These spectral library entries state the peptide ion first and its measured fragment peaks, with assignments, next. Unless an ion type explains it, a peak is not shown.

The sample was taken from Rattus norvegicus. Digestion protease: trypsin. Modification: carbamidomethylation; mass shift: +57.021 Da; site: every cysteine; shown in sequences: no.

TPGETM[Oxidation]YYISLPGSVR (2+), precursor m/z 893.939
<pre>
136.0758  61 [imm(Y)]
155.0812  26 [internal PG]
171.1128  51 [a2+]
175.1194  53 [y1+]
256.1288  35 [b3+]
284.1242  30 [internal PGE]
385.1723  40 [b4+]
498.2670  26 [y5-NH3+]
515.2935  96 [y5+]
628.3774  32 [y6+]
715.4094  100 [y7+]
828.4938  59 [y8+]
991.5561  74 [y9+]
1154.6250  65 [y10+]
1237.6626  24 [y11-CH4SO+]
</pre>
Confidence: 99%

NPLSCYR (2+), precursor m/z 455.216
<pre>
112.0874  6 [imm(R-NH3)]
133.0431  7 [imm(C(cam))]
136.0757  40 [imm(Y)]
158.0925  12 [y1-NH3+]
175.1190  39 [y1+]
184.1082  7 [a2+]
195.0766  16 [b2-NH3+]
212.1033  8 [b2+]
308.1606  15 [b3-NH3+]
321.1551  12 [y2-NH3+]
338.1822  24 [y2+]
481.1856  5 [y3-NH3+]
498.2130  22 [y3+]
567.2355  6 [y4-H2O+]
585.2451  100 [y4+]
698.3293  37 [y5+]
</pre>
Confidence: 99%

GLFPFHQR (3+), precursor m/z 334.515
<pre>
110.0716  21 [imm(H)]
112.0872  3 [imm(R-NH3)]
120.0809  100 [imm(F)]
143.1179  75 [a2+]
158.0924  2 [y1-NH3+]
171.1127  7 [b2+]
175.1189  20 [y1+]
217.1335  28 [internal FP-CO]
220.6218  13 [y3++]
245.1282  7 [internal FP]
257.1397  2 [internal FH-CO]
266.1247  4 [internal HQ]
285.1344  11 [internal FH]
285.1664  1 [y2-H2O+]
286.1510  5 [y2-NH3+]
294.1560  7 [y4++]
303.1774  15 [y2+]
342.6823  21 [y5++]
382.1871  3 [internal PFH]
413.1930  3 [internal FHQ]
423.2094  5 [y3-NH3+]
440.2362  40 [y3+]
570.2780  4 [y4-NH3+]
587.3046  43 [y4+]
667.3314  1 [y5-NH3+]
684.3572  12 [y5+]
</pre>
Confidence: 99%